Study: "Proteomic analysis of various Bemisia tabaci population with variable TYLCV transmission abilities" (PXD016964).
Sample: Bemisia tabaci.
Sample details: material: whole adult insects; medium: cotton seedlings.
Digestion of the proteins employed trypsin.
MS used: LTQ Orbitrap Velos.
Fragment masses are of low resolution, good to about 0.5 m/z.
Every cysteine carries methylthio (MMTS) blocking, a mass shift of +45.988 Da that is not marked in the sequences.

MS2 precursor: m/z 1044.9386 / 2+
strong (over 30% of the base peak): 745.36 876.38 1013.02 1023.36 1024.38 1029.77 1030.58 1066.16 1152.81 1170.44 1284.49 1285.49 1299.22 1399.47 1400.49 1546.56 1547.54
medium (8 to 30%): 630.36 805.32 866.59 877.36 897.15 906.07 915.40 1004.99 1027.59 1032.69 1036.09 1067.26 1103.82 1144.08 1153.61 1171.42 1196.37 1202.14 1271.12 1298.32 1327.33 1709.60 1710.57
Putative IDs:
#1 M[Oxidation]MTYFDNFFMDANNAIK	0.55
#2 MM[Oxidation]TYFDNFFMDANNAIK	0.35
Positional isomers that this scan does not fully resolve.
Precursor neutral mass: 2087.863 Da
Peak labels for the leading candidate: y6 (630.36); y7 (745.36); b6 (805.32); y8 (876.38); y8 M+1 (877.36); y15^2 (906.07); y9 (1023.36); y9 M+1 (1024.38); precursor-H2O^2 (1036.09); b8 (1066.16); b8 M+1 (1067.26); y10 (1170.44); y10 M+1 (1171.42); b9-NH3 (1196.37); y11 (1284.49); y11 M+1 (1285.49); b10-NH3 (1327.33); y12 (1399.47); y12 M+1 (1400.49); y13 (1546.56); y13 M+1 (1547.54); y14 (1709.60); y14 M+1 (1710.57)